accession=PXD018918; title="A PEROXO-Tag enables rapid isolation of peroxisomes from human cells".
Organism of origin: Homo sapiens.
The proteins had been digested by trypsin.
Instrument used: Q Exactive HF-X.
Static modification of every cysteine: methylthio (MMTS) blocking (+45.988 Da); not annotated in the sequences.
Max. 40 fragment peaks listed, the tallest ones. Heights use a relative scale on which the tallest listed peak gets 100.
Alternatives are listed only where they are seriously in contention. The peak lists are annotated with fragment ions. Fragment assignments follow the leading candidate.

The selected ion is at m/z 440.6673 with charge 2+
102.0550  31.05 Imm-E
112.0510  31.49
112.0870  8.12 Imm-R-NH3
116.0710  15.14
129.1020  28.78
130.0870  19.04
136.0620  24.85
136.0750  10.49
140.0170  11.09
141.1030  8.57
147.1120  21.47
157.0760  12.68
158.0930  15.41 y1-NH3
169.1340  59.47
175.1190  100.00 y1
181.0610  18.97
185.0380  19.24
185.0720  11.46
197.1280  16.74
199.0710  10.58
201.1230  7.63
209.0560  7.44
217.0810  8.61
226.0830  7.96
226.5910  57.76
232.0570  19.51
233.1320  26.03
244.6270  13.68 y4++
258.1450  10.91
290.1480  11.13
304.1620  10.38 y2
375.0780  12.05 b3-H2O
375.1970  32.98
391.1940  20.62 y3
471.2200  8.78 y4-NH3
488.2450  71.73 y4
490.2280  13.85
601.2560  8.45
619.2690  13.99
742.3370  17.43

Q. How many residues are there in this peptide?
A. 7 residues long.

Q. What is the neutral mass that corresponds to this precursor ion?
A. 879.320 Da, i.e. (m/z − 1.00728) × 2.

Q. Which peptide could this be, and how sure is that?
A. {"QCDPSER": "95%"}